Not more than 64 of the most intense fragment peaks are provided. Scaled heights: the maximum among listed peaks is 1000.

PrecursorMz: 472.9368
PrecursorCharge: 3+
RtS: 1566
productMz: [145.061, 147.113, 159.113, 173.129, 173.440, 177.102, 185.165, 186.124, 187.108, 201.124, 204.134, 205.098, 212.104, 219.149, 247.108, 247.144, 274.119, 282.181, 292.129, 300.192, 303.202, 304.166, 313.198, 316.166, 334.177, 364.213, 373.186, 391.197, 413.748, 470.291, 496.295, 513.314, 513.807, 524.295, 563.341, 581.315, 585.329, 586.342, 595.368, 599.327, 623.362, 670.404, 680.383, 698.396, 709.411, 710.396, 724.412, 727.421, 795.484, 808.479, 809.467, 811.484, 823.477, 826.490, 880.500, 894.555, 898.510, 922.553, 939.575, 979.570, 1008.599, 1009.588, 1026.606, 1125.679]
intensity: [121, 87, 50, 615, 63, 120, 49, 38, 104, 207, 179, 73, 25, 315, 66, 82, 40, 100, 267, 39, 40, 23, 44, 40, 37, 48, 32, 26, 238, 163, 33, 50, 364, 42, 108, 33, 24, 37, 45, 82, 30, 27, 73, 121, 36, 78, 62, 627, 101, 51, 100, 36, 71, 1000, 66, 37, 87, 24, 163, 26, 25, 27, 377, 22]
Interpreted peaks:
* 147.113 = y1 +K
* 204.134 = y2 +G
* 303.202 = y3 +V
* 670.404 = y6 +RPN
* 727.421 = y7 +G
* 364.213 = y7++
* 826.490 = y8 +V
* 413.748 = y8++
* 939.575 = y9 +I
* 470.291 = y9++
* 1026.606 = y10 +S
* 513.807 = y10++
* 1125.679 = y11 +V
* 563.341 = y11++
* 145.061 = b2 +SG
* 292.129 = b3 +F
* 391.197 = b4 +V
* 186.124 = y2-H2O
* 187.108 = y2-NH3
* 710.396 = y7-NH3
* 809.467 = y8-NH3
* 922.553 = y9-NH3
* 1008.599 = y10-H2O
* 1009.588 = y10-NH3
* 274.119 = b3-H2O
* 373.186 = b4-H2O
* 173.129 = int SI-CO
* 177.102 = int GF-CO
* 201.124 = int SI
* 205.098 = int GF
* 212.104 = int PN
* 219.149 = int FV-CO
* 247.144 = int FV
* 282.181 = int VSI-H2O
* 300.192 = int VSI
* 304.166 = int GFV
* 313.198 = int VGR
* 316.166 = int FVS-H2O
* 334.177 = int FVS
Candidate peptides: {"SGFVSIVGRPNVGK": "99%"}
PTMs: none | Molecular formula: C63H105N19O18 | Precursor error: +0.1 ppm | Explained intensity: 82% | From protein: GTPase Era (era, Q182C3) | Protein positions: 4-17 | Organism: Clostridioides difficile | Neutral mass: 1415.789 Da | Order taken from the database: S1-G2, R9-N11

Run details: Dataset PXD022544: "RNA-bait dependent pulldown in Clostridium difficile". Taxonomy: Clostridioides difficile 630. Experimental condition: strain: 630; material: cell lysate; extract: RNA-bait pull-down eluate (streptavidin beads). The protease here was trypsin. Spectra were recorded on Orbitrap Fusion using HCD fragmentation.